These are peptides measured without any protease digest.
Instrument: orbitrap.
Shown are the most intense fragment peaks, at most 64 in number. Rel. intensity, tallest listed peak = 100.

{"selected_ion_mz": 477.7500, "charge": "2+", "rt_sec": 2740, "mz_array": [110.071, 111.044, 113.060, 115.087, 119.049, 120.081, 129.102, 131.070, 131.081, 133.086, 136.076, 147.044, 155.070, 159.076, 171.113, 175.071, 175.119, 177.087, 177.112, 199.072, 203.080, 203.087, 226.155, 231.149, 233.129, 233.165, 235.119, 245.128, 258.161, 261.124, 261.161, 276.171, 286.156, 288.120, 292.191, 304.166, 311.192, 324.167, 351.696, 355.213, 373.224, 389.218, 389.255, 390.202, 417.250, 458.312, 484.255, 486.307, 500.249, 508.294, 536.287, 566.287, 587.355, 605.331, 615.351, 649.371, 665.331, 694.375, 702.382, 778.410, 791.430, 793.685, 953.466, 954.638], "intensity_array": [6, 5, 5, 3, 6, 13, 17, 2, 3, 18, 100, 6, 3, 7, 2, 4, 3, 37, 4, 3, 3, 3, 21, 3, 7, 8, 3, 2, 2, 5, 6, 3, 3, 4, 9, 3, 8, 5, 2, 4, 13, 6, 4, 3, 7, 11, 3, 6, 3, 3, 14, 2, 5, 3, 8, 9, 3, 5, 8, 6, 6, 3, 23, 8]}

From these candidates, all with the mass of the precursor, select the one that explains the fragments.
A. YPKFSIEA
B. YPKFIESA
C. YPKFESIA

Select B (YPKFIESA). b and y ions matched to peaks: 6 for A, 9 for B and 7 for C.

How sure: 0.98
Peak labels:
mz,ion
120.081,imm. F
136.076,imm. Y
159.076,y2-H2O
177.087,y2
226.155,int. PK
233.129,a2
233.165,int. FI-CO
261.124,b2
261.161,int. FI
276.171,int. KF
288.120,y3-H2O
373.224,int. PKF
389.218,b3
389.255,int. KFI
390.202,int. FIE
486.307,int. PKFI
508.294,a4
536.287,b4
566.287,y5
615.351,int. PKFIE
649.371,b5
694.375,y6
702.382,int. PKFIES
778.410,b6
791.430,y7